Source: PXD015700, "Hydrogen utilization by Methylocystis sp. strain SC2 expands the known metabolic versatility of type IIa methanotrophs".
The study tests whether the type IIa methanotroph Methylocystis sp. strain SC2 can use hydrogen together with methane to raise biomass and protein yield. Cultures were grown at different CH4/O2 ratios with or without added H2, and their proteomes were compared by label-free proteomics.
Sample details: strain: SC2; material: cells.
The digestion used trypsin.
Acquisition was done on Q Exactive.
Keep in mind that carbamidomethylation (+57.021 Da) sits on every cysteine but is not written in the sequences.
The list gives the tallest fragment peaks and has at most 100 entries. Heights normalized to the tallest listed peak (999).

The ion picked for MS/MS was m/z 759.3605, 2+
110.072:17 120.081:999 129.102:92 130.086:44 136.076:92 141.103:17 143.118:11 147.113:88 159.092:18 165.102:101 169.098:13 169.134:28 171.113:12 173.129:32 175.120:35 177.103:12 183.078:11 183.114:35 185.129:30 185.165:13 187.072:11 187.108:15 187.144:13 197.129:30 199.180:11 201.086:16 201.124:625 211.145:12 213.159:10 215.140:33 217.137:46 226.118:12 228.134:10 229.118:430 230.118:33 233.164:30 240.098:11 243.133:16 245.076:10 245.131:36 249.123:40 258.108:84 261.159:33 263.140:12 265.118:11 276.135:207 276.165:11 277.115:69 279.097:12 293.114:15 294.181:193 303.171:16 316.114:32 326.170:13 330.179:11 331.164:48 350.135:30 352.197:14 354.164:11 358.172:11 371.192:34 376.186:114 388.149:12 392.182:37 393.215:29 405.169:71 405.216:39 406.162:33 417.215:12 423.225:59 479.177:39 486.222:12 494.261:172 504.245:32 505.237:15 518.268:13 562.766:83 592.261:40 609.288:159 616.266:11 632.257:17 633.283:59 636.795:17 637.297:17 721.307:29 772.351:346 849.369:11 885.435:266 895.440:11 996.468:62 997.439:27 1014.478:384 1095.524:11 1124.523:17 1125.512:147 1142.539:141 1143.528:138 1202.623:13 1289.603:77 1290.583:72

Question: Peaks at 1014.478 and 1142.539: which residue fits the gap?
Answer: The gap amounts to 128.061; the matching residue is glutamine (Q) at residue mass 128.059.

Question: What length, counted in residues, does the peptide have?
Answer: Peptide length = 12 residues.

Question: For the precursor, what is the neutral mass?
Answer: By the relation M = (m/z − 1.00728) × 2, M is 1516.706 Da.

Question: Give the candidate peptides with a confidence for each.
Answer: DLFQEIYDAEFK
Confidence in the match: confident, 99%
Alternative assignments: nothing close

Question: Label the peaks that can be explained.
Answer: 120.081 [imm. F], 201.124 [a2], 229.118 [b2], 1014.478 [y8], 772.351 [y6], 885.435 [y7], 276.135 [int(FQ)], 294.181 [y2], 494.261 [y4], 609.288 [y5], 1125.512 [y9-NH3], 1142.539 [y9], 376.186 [b3], 136.076 [imm. Y], 129.102 [y1-H2O], 147.113 [y1], 258.108 [int(QE)], 562.766 [y9-H2O²⁺], 1289.603 [y10], 996.468 [y8-H2O], 423.225 [y3], 633.283 [b5], 130.086 [y1-NH3], 592.261 [y5-NH3], 479.177 [int(YDAE)], 405.216 [y3-H2O], 392.182 [int(IYD)], 371.192 [int(QEI)], 261.159 [int(LF)], 215.140 [int(EI-CO)], 316.114 [int(DAE)], 504.245 [b4], 233.164 [int(LF-CO)], 350.135 [int(YDA)], 1124.523 [y9-H2O], 637.297 [y10-NH3²⁺ 13C], 636.795 [y10-NH3²⁺], 201.086 [int(AE)], 243.133 [int(EI)], 279.097 [int(YD)], 616.266 [b5-NH3], 183.078 [int(AE-H2O)], 187.072 [int(DA)], 240.098 [int(QE-H2O)], 358.172 [b3-H2O]

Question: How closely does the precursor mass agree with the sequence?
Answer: The calculated value is m/z 759.3616, and the resulting error is -1.4 ppm.

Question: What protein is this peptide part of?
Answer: Isocitrate dehydrogenase [NADP] (F7D13_02530, A0ABX6EDQ9, Methylocystis rosea), residues 223 to 234 (other genes whose proteins hold it: 1).

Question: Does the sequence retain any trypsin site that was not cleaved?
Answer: Missed cleavages: none.

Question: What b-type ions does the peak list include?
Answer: b2, b3, b4 and b5.